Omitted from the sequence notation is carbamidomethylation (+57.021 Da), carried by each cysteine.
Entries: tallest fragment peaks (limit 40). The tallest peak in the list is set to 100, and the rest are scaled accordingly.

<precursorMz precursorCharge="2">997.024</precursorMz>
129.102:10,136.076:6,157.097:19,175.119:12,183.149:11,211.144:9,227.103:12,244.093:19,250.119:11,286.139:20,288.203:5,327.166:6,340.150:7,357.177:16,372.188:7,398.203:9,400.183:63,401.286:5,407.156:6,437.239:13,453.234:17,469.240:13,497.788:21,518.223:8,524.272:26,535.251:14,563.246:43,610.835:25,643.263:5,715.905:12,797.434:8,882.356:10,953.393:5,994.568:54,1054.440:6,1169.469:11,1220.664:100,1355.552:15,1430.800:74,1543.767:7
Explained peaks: 1220.664 y(11); 1430.800 y(13); 400.183 b(3); 994.568 y(9); 563.246 b(4); 610.835 y(11)^2; 497.788 y(9)^2; 286.139 b(2); 157.097 b(1); 244.093 int(EN); 535.251 a(4); 437.239 int(PIPE); 175.119 y(1); 227.103 int(PE); 715.905 y(13)^2; 183.149 int(PI-CO); 129.102 a(1); 211.144 int(PI); 797.434 y(14)^2; 372.188 a(3); 407.156 int(ENY); 136.076 imm Y; 401.286 y(3); 288.203 y(2)
Sequences that fit:
- [Carbamyl]-LENYPIPEPGPNEVLLR	99%
PTMs: carbamylation on the N-terminus; Chemical formula: C90H141N23O28; Intensity explained: 77%; Bond coverage: 9 of 16; From protein: Sorbitol dehydrogenase (SORD, Q00796); Residues: 22-38; Species: Homo sapiens; Neutral mass: 1992.033 Da

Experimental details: Species: Homo sapiens. Recorded for this sample: material: cells; strain: 143B.TK- and its rho0 derivative (mixed); method: SILAC labelling, Q Exactive; silac mix: rho0 cells versus parental 143B.TK- cells. Digestion enzyme: trypsin. For these spectra the fragmentation method was HCD.